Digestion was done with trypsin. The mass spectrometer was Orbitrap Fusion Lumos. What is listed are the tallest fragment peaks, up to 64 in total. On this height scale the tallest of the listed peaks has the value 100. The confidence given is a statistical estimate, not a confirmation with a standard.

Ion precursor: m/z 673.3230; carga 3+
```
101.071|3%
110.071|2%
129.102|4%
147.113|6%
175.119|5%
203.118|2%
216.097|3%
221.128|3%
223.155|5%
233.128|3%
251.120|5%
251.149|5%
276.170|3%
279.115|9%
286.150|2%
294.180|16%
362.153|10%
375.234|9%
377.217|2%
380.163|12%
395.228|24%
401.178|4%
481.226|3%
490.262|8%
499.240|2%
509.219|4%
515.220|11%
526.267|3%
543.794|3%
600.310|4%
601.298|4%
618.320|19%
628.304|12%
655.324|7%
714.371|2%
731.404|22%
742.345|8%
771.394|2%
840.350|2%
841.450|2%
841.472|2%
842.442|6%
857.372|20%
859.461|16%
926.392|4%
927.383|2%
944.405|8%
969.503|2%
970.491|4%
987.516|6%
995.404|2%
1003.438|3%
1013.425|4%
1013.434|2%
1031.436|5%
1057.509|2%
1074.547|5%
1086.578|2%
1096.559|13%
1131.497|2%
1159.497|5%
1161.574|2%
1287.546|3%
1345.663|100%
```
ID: REDNLNDSSQQLQDSLR
ID confidence: firm
PTMs: none
Chemical formula: C79H132N28O34
Calculated mass: 2016.9461 Da
Intensity explained: 46%
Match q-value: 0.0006
Order not shown by the fragments: R1-E2, S15-L16
Annotated peaks: Q immonium at 101.071 | y1+ at 175.119 | int. SQ at 216.097 | b2+ at 286.150 | y3+ at 375.234 | b3+ at 401.178 | y4+ at 490.262 | b4+ at 515.220 | y5-H2O+ at 600.310 | y5-NH3+ at 601.298 | y5+ at 618.320 | b5+ at 628.304 | y6-NH3+ at 714.371 | y6+ at 731.404 | b6+ at 742.345 | b7-NH3+ at 840.350 | y7-H2O+ at 841.450 | y7-NH3+ at 842.442 | b7+ at 857.372 | y7+ at 859.461 | b8-H2O+ at 926.392 | b8-NH3+ at 927.383 | b8+ at 944.405 | y8-H2O+ at 969.503 | y8-NH3+ at 970.491 | y8+ at 987.516 | a9+ at 1003.438 | b9-H2O+ at 1013.425 | b9+ at 1031.436 | y9+ at 1074.547 | a10+ at 1131.497 | b10+ at 1159.497 | y10+ at 1161.574 | b11+ at 1287.546